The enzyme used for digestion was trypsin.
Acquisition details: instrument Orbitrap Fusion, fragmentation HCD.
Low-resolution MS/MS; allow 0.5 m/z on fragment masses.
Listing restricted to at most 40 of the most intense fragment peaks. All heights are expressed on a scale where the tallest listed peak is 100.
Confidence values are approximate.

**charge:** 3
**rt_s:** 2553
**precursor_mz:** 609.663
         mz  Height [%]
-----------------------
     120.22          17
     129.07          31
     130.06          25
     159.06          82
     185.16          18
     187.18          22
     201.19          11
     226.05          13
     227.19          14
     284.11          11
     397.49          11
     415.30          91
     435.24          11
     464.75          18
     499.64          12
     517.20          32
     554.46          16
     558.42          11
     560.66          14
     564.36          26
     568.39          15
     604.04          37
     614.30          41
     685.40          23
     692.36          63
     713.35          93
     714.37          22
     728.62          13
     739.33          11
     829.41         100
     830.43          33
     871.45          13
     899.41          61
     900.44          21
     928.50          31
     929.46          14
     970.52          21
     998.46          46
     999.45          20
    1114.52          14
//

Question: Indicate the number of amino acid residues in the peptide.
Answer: The peptide is 15 residues long.

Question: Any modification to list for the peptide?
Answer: No, none.

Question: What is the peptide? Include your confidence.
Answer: SRVEAAVWVHQERIF
ID confidence: 99%

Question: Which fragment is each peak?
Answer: 829.41 is y6, 713.35 is b7, 415.30 is y6++, 159.06 is immonium W, 692.36 is y5, 899.41 is b8, 998.46 is b9, 614.30 is b6, 830.43 is y6 iso1, 517.20 is b13+++, 928.50 is y7, 564.36 is y4, 714.37 is b7 iso1, 900.44 is b8 iso1, 999.45 is b9 iso1, 464.75 is y7++, 120.22 is immonium F, 568.39 is b10++, 1114.52 is y8, 929.46 is y7 iso1, 226.05 is b2-H2O, 499.64 is b9++, 435.24 is y3

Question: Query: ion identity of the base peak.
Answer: Identity of m/z 829.41: y6 - the last 6 residues (HQERIF), charge 1+.

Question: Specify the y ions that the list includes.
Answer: y3, y4, y5, y6, y7 and y8.